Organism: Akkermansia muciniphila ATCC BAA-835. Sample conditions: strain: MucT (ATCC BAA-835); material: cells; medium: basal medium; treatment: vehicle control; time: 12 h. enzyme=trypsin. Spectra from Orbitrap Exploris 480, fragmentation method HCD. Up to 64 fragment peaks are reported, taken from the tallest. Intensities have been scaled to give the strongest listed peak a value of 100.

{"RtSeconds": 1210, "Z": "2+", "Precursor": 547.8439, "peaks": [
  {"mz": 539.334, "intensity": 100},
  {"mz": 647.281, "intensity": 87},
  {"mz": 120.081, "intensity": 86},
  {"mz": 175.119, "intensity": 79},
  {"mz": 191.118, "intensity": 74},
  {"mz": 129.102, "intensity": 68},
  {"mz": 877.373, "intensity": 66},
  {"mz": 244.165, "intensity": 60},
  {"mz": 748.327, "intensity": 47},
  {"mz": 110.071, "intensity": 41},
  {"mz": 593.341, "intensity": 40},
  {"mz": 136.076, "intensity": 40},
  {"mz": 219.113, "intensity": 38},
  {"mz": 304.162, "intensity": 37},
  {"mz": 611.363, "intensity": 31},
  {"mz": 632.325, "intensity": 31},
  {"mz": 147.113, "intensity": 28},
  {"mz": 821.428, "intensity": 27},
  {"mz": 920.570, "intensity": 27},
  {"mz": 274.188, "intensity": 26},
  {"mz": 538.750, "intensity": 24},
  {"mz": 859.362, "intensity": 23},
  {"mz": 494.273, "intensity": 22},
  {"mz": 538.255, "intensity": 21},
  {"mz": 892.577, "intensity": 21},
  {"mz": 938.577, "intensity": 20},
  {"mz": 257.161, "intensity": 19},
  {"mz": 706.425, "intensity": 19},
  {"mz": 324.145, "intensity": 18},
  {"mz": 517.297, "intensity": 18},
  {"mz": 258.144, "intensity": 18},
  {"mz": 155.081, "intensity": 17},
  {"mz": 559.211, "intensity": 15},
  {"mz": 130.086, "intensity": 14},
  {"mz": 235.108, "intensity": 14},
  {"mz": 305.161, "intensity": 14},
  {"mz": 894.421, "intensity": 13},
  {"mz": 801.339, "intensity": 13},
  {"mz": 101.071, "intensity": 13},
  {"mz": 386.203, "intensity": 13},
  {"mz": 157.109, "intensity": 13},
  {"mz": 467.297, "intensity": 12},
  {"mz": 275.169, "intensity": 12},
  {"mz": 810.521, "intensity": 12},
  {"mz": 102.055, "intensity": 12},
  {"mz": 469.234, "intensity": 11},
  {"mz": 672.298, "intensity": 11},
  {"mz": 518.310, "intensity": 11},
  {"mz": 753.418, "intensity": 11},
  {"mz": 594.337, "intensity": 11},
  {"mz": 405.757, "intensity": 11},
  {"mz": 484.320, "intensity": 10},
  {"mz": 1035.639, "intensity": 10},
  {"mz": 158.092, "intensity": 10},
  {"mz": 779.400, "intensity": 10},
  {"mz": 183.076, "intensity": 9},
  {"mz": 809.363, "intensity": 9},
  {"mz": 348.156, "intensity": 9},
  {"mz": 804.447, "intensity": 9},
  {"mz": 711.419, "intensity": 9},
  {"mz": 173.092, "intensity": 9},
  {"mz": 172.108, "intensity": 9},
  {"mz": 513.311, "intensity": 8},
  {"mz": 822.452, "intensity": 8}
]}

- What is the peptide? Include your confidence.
  RQNLVPLVR (high)

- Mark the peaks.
  y1 +R: 175.119
y2 +V: 274.188
y4 +PL: 484.320
y7 +NLV: 810.521
y8 +Q: 938.577
b5: 611.363
b8 +PLV: 920.570
y1-H2O: 157.109
y1-NH3: 158.092
y2-NH3: 257.161
y4-NH3: 467.297
b5-NH3: 594.337
a8: 892.577
parent-NH3++: 539.334
Imm-Q: 101.071
Looks chimeric with: AFETPMDER [z=2] - b2 219.113, y2 304.162, b3 348.156, y5 647.281, y6 748.327, y7 877.373